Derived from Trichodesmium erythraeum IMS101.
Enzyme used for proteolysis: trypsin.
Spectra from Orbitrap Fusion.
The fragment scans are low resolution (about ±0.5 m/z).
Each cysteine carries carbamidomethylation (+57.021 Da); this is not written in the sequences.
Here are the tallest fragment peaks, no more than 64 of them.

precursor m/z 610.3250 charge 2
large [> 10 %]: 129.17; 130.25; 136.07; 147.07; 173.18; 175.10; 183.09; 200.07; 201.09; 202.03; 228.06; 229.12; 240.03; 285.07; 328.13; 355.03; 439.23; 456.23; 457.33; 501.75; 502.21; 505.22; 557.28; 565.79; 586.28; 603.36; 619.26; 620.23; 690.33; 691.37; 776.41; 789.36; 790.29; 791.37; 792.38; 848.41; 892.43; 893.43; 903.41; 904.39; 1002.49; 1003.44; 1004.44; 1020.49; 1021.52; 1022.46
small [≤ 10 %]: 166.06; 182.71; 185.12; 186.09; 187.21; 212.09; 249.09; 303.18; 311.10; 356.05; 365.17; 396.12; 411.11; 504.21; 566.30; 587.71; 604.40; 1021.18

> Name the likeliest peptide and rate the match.
#1 AQQTTSFPLAR: high

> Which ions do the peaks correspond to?
y1 175.10
y4 456.23
y5 603.36
y6 690.33
y7 791.37
y8 892.43
y9 1020.49
b2 200.07
b3 328.13
y2-H2O 228.06
y4-NH3 439.23
y5-NH3 586.28
y9-H2O 1002.49
y9-NH3 1003.44
b2-NH3 183.09
b3-NH3 311.10
b4-H2O 411.11
y4 M+1 457.33
y5 M+1 604.40
y6 M+1 691.37
y7 M+1 792.38
y8 M+1 893.43
y9-NH3 M+1 1004.44

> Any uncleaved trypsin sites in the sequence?
None were missed.

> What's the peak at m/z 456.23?
Ion: y4. m/z: 456.23. Corresponds to the last 4 residues (PLAR), charge 1+.

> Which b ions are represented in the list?
b2 and b3.

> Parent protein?
Type II and III secretion system protein (Tery_1609, Q115D6), residues 493 to 503.